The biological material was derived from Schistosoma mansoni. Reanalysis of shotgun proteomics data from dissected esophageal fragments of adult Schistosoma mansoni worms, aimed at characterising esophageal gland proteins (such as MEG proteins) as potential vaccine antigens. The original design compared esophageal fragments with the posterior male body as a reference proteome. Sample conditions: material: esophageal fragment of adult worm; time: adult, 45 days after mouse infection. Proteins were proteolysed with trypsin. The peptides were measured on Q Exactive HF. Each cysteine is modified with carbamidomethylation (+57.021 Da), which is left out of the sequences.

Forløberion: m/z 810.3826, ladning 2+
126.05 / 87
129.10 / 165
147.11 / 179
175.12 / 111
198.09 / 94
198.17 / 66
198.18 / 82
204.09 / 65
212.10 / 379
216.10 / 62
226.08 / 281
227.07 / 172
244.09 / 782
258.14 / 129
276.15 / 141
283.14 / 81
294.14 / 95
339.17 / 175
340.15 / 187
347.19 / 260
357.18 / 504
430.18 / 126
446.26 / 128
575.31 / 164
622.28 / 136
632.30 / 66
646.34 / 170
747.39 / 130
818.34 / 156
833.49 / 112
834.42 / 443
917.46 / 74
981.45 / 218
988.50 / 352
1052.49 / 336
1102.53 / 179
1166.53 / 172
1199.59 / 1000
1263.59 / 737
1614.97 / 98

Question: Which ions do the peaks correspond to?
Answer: y1 (147.11); y2 (276.15); y3 (347.19); y4 (446.26); y5 (575.31); y6 (646.34); y7 (747.39); y8 (834.42); y9 (981.45); y10 (1052.49); y11 (1166.53); y12 (1263.59); y12^2 (632.30); b2 (244.09); b3 (357.18); y1-18 (129.10); y2-18 (258.14); y9-64 (917.46); y10-64 (988.50); y11-64 (1102.53); y12-64 (1199.59); b2-18 (226.08); b2-17 (227.07); b3-18 (339.17); b3-17 (340.15); b6-17 (622.28); a2 (216.10); internal-PN (212.10); internal-PNA (283.14); internal-PNAM[+15.9949] (430.18)

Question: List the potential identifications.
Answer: QDLPNAM[+15.9949]STAEVAEK
Estimated confidence: 0.99
Other candidates: none

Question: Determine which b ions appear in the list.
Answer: b2 and b3.

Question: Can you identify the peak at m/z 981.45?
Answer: m/z 981.45 is assigned as y9, that is, the last 9 residues (MSTAEVAEK), charge 1+.